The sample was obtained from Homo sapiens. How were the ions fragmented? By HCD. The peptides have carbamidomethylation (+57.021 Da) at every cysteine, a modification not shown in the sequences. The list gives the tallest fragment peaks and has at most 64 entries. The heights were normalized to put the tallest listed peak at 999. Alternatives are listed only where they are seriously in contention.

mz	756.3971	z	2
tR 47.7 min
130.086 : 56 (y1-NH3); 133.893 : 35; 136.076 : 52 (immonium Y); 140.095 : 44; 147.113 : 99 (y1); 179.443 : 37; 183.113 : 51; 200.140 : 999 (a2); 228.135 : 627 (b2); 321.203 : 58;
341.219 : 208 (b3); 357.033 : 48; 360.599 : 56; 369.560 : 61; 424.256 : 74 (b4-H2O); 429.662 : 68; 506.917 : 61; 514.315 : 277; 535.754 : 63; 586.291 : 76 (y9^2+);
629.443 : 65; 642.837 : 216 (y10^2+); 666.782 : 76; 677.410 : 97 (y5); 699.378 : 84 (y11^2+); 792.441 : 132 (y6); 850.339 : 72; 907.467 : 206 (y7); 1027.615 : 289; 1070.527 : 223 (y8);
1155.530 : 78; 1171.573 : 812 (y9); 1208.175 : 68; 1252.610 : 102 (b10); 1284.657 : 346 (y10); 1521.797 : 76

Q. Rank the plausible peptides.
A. NLITYDDRFNLK
P(correct): 99%

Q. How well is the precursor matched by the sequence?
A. Theory gives m/z 756.3963; the error is then +1.1 ppm.